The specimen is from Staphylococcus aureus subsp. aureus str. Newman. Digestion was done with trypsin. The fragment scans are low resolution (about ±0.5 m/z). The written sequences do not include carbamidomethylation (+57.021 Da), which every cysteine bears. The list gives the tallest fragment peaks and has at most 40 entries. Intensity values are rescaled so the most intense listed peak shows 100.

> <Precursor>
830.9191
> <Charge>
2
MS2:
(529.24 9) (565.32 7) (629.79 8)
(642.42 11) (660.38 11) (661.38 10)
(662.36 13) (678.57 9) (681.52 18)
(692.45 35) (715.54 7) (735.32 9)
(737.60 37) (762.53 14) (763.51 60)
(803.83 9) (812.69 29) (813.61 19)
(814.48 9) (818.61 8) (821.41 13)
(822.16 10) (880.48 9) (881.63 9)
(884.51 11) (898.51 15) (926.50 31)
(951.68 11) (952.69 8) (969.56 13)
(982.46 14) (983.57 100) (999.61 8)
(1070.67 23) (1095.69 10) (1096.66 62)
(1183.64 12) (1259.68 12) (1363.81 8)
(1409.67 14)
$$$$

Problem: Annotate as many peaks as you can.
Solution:
y6 692.45
y7 +A 763.51
y8 +Y 926.50
y9 +G 983.57
y10 +I 1096.66
y11 +Y 1259.68
b5 565.32
b7 +IG 735.32
b8 +Y 898.51
b9 +A 969.56
b13 1409.67
y13-H2O++ 715.54
b6-H2O 660.38
b8-H2O 880.48
p-H2O++ 822.16

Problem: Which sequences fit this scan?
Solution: VNSTYIGYAPIDDPK(+8.01) - 99%